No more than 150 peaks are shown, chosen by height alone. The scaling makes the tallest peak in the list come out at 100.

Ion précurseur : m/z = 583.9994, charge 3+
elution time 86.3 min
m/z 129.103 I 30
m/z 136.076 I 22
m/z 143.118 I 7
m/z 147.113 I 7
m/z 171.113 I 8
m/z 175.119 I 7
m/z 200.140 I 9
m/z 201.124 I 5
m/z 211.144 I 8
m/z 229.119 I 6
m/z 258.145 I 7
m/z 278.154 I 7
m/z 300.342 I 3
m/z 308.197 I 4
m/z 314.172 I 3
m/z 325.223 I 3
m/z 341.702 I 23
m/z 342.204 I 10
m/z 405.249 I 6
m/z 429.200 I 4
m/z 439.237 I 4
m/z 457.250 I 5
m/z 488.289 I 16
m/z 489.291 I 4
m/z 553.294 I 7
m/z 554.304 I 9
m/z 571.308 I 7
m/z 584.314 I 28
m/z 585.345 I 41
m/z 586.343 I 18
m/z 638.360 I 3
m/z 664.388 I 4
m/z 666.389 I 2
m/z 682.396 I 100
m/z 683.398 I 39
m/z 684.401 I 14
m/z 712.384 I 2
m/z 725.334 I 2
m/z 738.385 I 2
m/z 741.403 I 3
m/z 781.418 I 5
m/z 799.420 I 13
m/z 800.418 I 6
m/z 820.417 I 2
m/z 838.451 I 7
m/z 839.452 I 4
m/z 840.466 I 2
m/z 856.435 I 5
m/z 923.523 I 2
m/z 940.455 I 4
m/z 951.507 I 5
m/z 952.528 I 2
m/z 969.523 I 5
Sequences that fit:
1) LGSIAEIDLGVPPPIMK [0.99]
Calculated mass: 1748.9746 Da | Explained intensity: 65% | Protein match: Serrate RNA effector molecule homolog (Srrt, Q99MR6) | Location: 134-150 | Species: Mus musculus | Precursor neutral mass: 1748.976 Da
Marked peaks:
129.103: y1-H2O
143.118: a2
147.113: y1
171.113: b2
201.124: int SI
211.144: int PI
229.119: int ID
258.145: b3
278.154: y2
308.197: int PPI
314.172: int IAE
341.702: y6++
342.204: int IDL
405.249: int PPPI
429.200: int AEID
439.237: int PPIM
488.289: y4
489.291: y4 isotope
553.294: b6-H2O
571.308: b6
666.389: b7-H2O
682.396: y6
683.398: y6 isotope
684.401: y6 2nd isotope
799.420: b8
800.418: b8 isotope
951.507: b10-H2O
969.523: b10

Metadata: Taxonomy: Mus musculus. Sample details: material: nuclear extract; extract: GFP-trap immunoprecipitate. Proteins were subjected to digestion with trypsin. These are HCD spectra acquired on Q Exactive HF-X.